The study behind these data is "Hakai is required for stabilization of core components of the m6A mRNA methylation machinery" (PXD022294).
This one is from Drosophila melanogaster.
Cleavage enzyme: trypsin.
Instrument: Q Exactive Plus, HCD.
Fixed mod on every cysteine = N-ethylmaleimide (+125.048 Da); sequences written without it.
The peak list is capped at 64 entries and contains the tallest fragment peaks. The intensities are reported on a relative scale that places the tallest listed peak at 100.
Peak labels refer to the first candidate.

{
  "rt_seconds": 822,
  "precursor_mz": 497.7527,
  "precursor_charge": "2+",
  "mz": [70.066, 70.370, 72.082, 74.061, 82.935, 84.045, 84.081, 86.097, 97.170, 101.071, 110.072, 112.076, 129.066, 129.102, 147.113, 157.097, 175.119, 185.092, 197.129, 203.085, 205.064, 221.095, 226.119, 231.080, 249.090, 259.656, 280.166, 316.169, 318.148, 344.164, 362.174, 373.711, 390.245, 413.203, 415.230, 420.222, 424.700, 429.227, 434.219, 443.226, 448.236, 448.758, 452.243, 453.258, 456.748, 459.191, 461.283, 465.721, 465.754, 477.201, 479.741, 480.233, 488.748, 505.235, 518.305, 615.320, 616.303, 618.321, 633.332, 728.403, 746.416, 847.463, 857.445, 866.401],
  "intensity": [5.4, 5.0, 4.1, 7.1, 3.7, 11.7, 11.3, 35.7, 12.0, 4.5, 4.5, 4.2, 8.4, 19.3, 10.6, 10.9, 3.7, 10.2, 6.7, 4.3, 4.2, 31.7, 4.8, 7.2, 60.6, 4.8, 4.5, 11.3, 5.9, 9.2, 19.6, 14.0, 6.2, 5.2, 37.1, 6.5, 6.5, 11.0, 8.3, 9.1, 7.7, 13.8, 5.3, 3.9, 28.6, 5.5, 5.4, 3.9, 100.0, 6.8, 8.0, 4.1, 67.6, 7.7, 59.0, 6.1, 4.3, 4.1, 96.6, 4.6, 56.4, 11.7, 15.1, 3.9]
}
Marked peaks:
  465.754 precursor-CH4SO^2
  633.332 y6
  488.748 precursor-H2O^2
  249.090 b2
  518.305 y5
  746.416 y7
  415.230 y8-H2O^2
  86.097 L/I immonium
  221.095 a2
  362.174 b3
  129.102 y1-H2O
  373.711 y7^2
  847.463 y8
  84.081 K-NH3 immonium
  147.113 y1
  185.092 b2-CH4SO
  344.164 b3-H2O
  129.066 int(GA)
  231.080 b2-H2O
  74.061 T immonium
  477.201 b4
  424.700 b8^2
  390.245 y3
  615.320 y6-H2O
  459.191 b4-H2O
  461.283 y4
  413.203 b4-CH4SO
  259.656 y5^2
  728.403 y7-H2O
  101.071 int(GA-CO)
  616.303 y6-NH3
Peptide call: M(+15.99)TIDGASRK
Match confidence: 0.99
Also possible: n/a
Modifications: oxidation on M1
Precursor error: -0.5 ppm
Precursor neutral mass: 993.491 Da